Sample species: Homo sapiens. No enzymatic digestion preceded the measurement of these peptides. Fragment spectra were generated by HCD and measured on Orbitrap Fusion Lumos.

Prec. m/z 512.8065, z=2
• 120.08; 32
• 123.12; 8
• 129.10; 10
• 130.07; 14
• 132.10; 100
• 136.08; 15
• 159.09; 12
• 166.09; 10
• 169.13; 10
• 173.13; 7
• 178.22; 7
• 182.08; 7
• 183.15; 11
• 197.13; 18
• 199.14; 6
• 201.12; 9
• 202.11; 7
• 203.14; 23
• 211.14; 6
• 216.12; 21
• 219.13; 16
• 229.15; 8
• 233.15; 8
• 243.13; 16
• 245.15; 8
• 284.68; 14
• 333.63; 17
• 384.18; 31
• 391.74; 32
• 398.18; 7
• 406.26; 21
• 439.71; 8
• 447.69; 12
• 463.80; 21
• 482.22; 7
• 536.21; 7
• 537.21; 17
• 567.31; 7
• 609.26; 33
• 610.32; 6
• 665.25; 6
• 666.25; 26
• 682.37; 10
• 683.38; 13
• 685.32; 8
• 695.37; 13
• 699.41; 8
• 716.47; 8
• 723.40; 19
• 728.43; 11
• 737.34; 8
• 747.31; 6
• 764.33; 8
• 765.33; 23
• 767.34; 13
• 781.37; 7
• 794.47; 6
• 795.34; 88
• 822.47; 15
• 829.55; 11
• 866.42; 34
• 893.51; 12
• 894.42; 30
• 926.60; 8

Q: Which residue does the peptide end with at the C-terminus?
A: L/I, leucine or isoleucine.

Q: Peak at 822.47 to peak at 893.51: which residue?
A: The difference is 71.04, which corresponds to alanine (A), residue mass 71.04.

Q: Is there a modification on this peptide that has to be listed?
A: Yes, specifically cyclisation to pyroglutamate on the N-terminus.

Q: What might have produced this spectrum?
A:
1. [Gln->pyro-Glu]-QLQEKLVAL (0.90)
2. YFLVSLVAL (0.05)

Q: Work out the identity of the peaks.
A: 132.10 = y1, 197.13 = a2, 203.14 = y2, 391.74 = y7-H2O²⁺, 482.22 = b4, 610.32 = b5, 723.40 = b6, 794.47 = a7, 822.47 = b7, 893.51 = b8